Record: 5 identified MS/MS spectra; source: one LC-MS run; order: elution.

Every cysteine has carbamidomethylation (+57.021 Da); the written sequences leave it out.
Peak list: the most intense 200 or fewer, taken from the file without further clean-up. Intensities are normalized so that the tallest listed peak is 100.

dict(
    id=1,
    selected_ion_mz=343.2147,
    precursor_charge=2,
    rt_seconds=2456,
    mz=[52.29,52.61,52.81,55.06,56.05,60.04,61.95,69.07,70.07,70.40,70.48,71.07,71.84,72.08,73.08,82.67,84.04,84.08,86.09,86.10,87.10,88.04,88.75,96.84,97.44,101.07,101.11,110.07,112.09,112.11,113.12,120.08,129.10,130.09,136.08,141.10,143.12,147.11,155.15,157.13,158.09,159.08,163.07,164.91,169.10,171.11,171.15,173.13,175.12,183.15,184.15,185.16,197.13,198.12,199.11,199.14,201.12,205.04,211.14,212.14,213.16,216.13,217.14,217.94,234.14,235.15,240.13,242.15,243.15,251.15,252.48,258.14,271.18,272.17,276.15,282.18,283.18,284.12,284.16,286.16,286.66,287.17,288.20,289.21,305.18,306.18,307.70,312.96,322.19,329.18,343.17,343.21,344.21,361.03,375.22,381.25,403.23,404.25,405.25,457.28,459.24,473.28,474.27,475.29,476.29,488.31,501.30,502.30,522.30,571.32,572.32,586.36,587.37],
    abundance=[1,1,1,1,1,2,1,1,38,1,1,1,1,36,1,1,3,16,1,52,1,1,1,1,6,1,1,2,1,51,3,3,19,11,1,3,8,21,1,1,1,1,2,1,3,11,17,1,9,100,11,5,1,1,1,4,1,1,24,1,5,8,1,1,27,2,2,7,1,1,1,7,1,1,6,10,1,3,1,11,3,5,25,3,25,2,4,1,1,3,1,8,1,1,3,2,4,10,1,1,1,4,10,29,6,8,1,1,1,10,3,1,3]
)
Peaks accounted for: {"147.11": "y1 +K", "234.14": "y2 +S", "305.18": "y3 +A", "404.25": "y4 +V", "475.29": "y5 +A", "211.14": "b2 +LP", "282.18": "b3 +A", "381.25": "b4 +V", "129.10": "y1-H2O", "130.09": "y1-NH3", "216.13": "y2-H2O", "287.17": "y3-H2O", "457.28": "y5-H2O", "183.15": "a2", "141.10": "internal PA-CO", "143.12": "internal AV-CO", "159.08": "internal AS", "169.10": "internal PA", "171.11": "internal AV", "240.13": "internal VAS-H2O", "242.15": "internal AVA", "258.14": "internal VAS", "329.18": "internal AVAS", "60.04": "S immonium", "70.07": "P immonium", "72.08": "V immonium", "84.08": "K-NH3 immonium", "86.10": "L/I immonium", "101.11": "K immonium", "71.07": "P immonium 13C", "73.08": "V immonium 13C", "87.10": "L/I immonium 13C", "184.15": "a2 13C", "212.14": "b2 13C", "217.14": "y2-H2O 13C", "235.15": "y2 13C", "243.15": "internal AVA 13C", "283.18": "b3 13C", "306.18": "y3 13C", "405.25": "y4 13C", "476.29": "y5 13C"}
Peptide candidates: {"LPAVASK": 0.95}
Theoretical neutral mass: 684.4170 Da | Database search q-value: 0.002 | Measured neutral mass: 684.415 Da | Order not fixed by the main ion series: L1-P2

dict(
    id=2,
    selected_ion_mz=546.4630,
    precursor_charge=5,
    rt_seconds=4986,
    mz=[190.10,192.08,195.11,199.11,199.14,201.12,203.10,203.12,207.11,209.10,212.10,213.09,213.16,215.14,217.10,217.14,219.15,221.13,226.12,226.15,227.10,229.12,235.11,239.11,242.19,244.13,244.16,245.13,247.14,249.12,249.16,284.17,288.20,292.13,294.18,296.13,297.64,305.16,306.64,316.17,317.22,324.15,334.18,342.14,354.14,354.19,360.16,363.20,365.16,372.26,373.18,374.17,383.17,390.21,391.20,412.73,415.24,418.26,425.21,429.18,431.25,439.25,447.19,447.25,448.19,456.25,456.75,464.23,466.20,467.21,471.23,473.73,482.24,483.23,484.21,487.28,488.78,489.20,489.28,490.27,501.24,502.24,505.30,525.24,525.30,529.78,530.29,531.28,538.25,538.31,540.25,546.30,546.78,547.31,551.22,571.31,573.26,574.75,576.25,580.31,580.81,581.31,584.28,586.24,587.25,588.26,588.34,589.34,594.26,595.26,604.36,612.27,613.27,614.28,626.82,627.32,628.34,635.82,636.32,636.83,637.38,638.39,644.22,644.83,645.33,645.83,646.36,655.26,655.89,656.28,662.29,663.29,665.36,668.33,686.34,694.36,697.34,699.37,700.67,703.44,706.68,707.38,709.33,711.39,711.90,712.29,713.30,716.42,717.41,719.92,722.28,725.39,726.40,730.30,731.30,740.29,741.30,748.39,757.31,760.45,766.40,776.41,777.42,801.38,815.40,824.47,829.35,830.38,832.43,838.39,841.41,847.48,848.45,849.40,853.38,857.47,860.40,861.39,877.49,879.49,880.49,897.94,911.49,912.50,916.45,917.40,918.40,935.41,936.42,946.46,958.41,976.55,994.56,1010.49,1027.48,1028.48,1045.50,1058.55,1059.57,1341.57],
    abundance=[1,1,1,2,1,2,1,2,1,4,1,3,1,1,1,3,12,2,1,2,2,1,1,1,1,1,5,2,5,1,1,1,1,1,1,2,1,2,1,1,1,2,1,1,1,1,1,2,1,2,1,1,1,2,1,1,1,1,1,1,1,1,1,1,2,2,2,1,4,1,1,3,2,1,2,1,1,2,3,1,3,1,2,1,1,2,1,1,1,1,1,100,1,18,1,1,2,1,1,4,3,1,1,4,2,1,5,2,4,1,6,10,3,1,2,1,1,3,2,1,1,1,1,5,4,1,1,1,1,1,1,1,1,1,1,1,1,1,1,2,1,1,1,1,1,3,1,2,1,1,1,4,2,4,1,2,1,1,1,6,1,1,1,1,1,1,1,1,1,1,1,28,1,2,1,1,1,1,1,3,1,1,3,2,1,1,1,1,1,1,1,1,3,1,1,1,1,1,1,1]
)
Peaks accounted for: {"244.16": "y2 +PK", "372.26": "y3 +K", "487.28": "y4 +D", "588.34": "y5 +T", "725.39": "y6 +H", "363.20": "y6²⁺", "824.47": "y7 +V", "412.73": "y7²⁺", "911.49": "y8 +S", "456.25": "y8²⁺", "1058.55": "y9 +F", "529.78": "y9²⁺", "580.31": "y10²⁺ +T", "644.83": "y11²⁺ +E", "694.36": "y12²⁺ +V", "1010.49": "y18²⁺", "209.10": "b2 +AH", "296.13": "b3 +S", "383.17": "b4 +S", "484.21": "b5 +T", "612.27": "b6 +Q", "306.64": "b6²⁺", "709.33": "b7 +P", "935.41": "b9 +PE", "1341.57": "b13", "861.39": "b24³⁺", "226.15": "y2-H2O", "571.31": "y5-NH3", "707.38": "y6-H2O", "354.19": "y6-H2O²⁺", "447.25": "y8-H2O²⁺", "635.82": "y11-H2O²⁺", "636.32": "y11-NH3²⁺", "815.40": "y15-NH3²⁺", "365.16": "b4-H2O", "466.20": "b5-H2O", "594.26": "b6-H2O", "297.64": "b6-H2O²⁺", "917.40": "b9-H2O", "918.40": "b9-NH3", "662.29": "b13-H2O²⁺", "584.28": "a6", "226.12": "internal SGV-H2O", "244.13": "internal SGV", "324.15": "internal PPE", "354.14": "internal HTD", "374.17": "internal PEF", "471.23": "internal PPEF", "482.24": "internal HTDK", "489.20": "internal PEFD", "456.75": "y8²⁺ 13C", "467.21": "b5-H2O 13C", "530.29": "y9²⁺ 13C", "580.81": "y10²⁺ 13C", "595.26": "b6-H2O 13C", "613.27": "b6 13C", "614.28": "b6 13C2", "645.33": "y11²⁺ 13C", "726.40": "y6 13C", "912.50": "y8 13C", "936.42": "b9 13C"}
Peptide candidates: {"AHSSTQPPEFDSGVETFSVHTDKPK": 0.99}
Theoretical neutral mass: 2727.2776 Da | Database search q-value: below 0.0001 | Measured neutral mass: 2727.279 Da | Order not fixed by the main ion series: A1-H2, P8-E9, F10-G13
Probably co-isolated: VFSGVVSTGLK [z=2] - b2 247.14, y3 317.22, b3 334.18, b4 391.20, y4 418.26, y5 505.30, b6 589.34, y6 604.36, y7 703.44, y8 760.45, b8 777.42, y9 847.48, y10 994.56

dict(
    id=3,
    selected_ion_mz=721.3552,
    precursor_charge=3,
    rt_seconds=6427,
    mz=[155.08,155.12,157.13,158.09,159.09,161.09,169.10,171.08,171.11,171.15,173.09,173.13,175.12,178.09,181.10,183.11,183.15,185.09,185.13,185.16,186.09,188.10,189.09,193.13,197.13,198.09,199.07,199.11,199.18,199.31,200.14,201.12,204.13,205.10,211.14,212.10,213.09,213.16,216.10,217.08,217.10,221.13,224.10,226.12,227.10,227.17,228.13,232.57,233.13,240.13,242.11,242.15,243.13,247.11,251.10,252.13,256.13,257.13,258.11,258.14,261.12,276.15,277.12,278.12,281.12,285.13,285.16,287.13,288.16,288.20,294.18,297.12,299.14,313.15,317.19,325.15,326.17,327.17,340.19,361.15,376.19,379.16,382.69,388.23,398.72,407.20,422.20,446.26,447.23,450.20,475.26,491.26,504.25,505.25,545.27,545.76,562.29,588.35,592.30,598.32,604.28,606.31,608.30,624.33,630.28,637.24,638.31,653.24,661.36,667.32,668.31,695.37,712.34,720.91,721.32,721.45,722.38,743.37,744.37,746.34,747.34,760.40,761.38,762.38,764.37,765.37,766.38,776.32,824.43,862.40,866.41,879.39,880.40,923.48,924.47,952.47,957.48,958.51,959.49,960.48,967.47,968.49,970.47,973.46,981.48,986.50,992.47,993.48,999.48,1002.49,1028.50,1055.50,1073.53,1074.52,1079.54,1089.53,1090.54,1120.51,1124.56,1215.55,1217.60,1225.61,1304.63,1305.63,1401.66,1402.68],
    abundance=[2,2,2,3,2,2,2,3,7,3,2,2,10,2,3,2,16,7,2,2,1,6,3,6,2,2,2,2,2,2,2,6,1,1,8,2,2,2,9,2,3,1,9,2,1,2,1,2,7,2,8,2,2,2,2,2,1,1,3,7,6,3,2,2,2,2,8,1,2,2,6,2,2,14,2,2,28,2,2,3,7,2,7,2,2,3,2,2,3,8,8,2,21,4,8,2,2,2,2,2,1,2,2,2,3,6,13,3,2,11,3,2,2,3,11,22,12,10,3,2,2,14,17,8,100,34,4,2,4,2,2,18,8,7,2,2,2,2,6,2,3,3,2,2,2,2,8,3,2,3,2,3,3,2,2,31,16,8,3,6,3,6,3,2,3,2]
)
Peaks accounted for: {"175.12": "y1 +R", "376.19": "y4 +GSG", "447.23": "y5 +A", "504.25": "y6 +G", "667.32": "y7 +Y", "764.37": "y8 +P", "382.69": "y8²⁺", "879.39": "y9 +D", "992.47": "y10 +L", "1089.53": "y11 +P", "545.27": "y11²⁺", "1217.60": "y13 +GA", "1304.63": "y14 +S", "1401.66": "y15 +P", "251.10": "b2 +YS", "379.16": "b3 +Q", "450.20": "b4 +A", "761.38": "b7 +PTL", "1002.49": "b10 +PSG", "1073.53": "b11 +A", "158.09": "y1-NH3", "325.15": "y7-H2O²⁺", "747.34": "y8-NH3", "361.15": "b3-H2O", "630.28": "b6-H2O", "743.37": "b7-H2O", "1055.50": "b11-H2O", "422.20": "a4", "169.10": "internal AP", "171.11": "internal PT-CO", "181.10": "internal PT-H2O", "183.15": "internal LP-CO", "185.09": "internal PS", "186.09": "internal GAG", "188.10": "internal SQ-CO", "198.09": "internal SQ-H2O", "199.11": "internal PT", "211.14": "internal LP", "213.09": "internal DP", "216.10": "internal SQ", "224.10": "internal PSG-H2O", "226.12": "internal GAP", "233.13": "internal PY-CO", "242.11": "internal PSG", "261.12": "internal PY", "287.13": "internal SQA", "313.15": "internal PSGA", "326.17": "internal PLD", "217.10": "internal SQ 13C", "327.17": "internal PLD 13C", "505.25": "y6 13C", "744.37": "b7-H2O 13C", "762.38": "b7 13C", "765.37": "y8 13C", "766.38": "y8 13C2", "880.40": "y9 13C", "993.48": "y10 13C", "1090.54": "y11 13C", "1305.63": "y14 13C", "1402.68": "y15 13C"}
Peptide candidates: {"YSQAPTLPSGAPLDPYGAGSGR": 0.99}
Theoretical neutral mass: 2161.0440 Da | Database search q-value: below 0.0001 | Measured neutral mass: 2161.044 Da | Order not fixed by the main ion series: Y1-S2, P5-L7, G19-G21

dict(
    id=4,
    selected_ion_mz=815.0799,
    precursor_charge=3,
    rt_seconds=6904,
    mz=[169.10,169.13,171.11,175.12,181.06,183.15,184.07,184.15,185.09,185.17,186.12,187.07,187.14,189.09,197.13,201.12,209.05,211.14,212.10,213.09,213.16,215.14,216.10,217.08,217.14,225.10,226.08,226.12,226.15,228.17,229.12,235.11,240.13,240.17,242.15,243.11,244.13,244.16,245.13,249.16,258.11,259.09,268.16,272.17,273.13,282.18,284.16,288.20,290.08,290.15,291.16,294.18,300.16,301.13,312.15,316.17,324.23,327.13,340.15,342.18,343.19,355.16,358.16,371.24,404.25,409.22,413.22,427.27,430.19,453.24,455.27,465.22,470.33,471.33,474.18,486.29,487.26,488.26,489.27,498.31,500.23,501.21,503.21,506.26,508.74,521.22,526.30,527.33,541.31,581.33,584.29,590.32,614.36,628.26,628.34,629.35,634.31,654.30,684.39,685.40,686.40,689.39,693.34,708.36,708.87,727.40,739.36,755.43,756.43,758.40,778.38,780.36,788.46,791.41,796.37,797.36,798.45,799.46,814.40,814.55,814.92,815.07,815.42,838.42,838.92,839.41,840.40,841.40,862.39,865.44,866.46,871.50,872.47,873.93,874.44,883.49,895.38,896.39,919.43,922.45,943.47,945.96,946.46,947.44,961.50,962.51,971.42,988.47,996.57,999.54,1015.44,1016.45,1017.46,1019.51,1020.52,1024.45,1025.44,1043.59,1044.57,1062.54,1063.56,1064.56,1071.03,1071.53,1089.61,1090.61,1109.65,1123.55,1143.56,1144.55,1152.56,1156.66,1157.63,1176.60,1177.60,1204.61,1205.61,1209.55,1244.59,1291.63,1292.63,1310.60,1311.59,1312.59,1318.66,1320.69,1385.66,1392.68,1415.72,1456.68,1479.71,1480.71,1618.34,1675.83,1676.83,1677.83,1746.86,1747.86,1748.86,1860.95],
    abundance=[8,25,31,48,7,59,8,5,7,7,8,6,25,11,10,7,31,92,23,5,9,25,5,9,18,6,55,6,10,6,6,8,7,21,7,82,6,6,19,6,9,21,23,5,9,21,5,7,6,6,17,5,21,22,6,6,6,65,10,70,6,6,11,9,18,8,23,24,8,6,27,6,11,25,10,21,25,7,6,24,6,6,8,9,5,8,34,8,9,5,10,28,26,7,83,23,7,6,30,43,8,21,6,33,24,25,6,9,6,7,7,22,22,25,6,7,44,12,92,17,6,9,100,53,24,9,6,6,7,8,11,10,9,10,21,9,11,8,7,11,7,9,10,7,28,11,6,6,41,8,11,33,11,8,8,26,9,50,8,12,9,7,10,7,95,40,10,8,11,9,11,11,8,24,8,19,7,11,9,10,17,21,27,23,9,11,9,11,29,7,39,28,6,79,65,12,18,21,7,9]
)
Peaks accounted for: {"291.16": "y3 +GSK", "404.25": "y4 +L", "541.31": "y5 +H", "628.34": "y6 +S", "727.40": "y7 +V", "798.45": "y8 +A", "961.50": "y9 +Y", "1062.54": "y10 +T", "1176.60": "y11 +N", "1291.63": "y12 +D", "1392.68": "y13 +T", "1479.71": "y14 +S", "1675.83": "y16 +PV", "838.42": "y16²⁺", "1746.86": "y17 +A", "873.93": "y17²⁺", "243.11": "b2 +NQ", "453.24": "b4 +PL", "584.29": "b5 +M", "865.44": "b8 +IAP", "225.10": "b2-H2O", "226.08": "b2-NH3", "268.16": "internal APV", "282.18": "internal IAP", "284.16": "internal PVS", "316.17": "internal MIA", "342.18": "internal PLM", "413.22": "internal MIAP", "455.27": "internal PLMI", "500.23": "internal PVSTD", "526.30": "internal PLMIA", "343.19": "internal PLM 13C", "629.35": "y6 13C", "799.46": "y8 13C", "838.92": "y16²⁺ 13C", "962.51": "y9 13C", "1177.60": "y11 13C", "1480.71": "y14 13C", "1676.83": "y16 13C", "1677.83": "y16 13C2", "1747.86": "y17 13C", "1748.86": "y17 13C2"}
Peptide candidates: {"NQPLMIAPVSTDNTYAVSHLGSK": 0.99}
Theoretical neutral mass: 2442.2213 Da | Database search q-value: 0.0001 | Measured neutral mass: 2442.218 Da | Order not fixed by the main ion series: N1-Q2, P3-L4, G21-K23
Probably co-isolated: SEQEITALEQNVIR [z=2] - y1 175.12, b2 217.08, y2 288.20, b4 474.18, y7 871.50, y9 1043.59, y10 1156.66

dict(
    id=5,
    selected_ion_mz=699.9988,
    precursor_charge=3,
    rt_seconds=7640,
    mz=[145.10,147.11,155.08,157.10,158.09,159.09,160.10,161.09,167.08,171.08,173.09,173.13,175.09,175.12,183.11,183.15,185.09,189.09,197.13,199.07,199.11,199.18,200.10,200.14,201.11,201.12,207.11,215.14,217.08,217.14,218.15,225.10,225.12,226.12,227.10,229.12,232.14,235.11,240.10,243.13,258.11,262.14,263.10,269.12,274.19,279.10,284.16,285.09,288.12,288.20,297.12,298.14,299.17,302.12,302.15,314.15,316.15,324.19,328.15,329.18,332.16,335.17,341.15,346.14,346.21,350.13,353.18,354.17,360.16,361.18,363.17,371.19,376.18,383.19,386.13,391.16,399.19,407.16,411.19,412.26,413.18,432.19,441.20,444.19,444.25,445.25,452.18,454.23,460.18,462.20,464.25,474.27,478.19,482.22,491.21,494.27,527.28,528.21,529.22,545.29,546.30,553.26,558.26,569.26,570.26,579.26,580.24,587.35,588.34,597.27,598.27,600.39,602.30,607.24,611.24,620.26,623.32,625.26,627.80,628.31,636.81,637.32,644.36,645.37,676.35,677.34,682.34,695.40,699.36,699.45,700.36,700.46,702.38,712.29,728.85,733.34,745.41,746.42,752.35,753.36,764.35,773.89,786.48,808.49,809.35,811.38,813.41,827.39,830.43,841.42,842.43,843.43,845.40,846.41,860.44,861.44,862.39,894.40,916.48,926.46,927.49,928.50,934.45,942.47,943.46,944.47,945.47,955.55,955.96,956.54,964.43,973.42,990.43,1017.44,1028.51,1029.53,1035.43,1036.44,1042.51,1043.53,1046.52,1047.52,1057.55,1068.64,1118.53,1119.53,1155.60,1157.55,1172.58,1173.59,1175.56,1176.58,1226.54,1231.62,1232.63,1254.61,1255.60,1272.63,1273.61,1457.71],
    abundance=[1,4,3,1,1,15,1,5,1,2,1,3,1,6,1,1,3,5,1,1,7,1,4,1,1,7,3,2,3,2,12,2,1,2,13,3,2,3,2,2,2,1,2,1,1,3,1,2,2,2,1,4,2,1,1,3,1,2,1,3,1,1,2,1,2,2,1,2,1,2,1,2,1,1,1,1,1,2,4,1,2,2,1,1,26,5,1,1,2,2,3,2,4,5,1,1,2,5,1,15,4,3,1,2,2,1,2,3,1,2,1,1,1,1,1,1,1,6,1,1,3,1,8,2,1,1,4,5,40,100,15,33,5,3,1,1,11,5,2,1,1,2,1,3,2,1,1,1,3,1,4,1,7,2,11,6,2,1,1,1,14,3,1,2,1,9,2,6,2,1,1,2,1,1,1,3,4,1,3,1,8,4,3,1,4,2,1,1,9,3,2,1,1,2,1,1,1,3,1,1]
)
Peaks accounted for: {"147.11": "y1 +K", "262.14": "y2 +D", "376.18": "y3 +N", "491.21": "y4 +D", "620.26": "y5 +E", "733.34": "y6 +L", "990.43": "y8 +QE", "1118.53": "y9 +K", "1231.62": "y10 +I", "773.89": "y13²⁺ +SEV", "189.09": "b2 +TS", "302.12": "y5-NH3²⁺", "973.42": "y8-NH3", "171.08": "b2-H2O", "161.09": "a2", "1119.53": "y9 13C", "1232.63": "y10 13C"}
Peptide candidates: {"TSTDFSEVIKQELEDNDK": 0.90}
Theoretical neutral mass: 2096.9750 Da | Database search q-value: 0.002 | Measured neutral mass: 2096.975 Da | Order not fixed by the main ion series: T1-S2, T3-F5, S6-V8, Q11-E12

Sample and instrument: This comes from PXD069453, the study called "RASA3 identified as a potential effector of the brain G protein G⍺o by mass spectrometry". The sample analysed here came from Mus musculus. Recorded for this sample: material: whole brain lysate immunoprecipitate; treatment: anti-Gαo IP, GDP; dose: 100 µM nucleotide; extract: gel plug in-gel tryptic digest. The digestion used trypsin. Spectra were recorded on Q Exactive Plus using HCD fragmentation.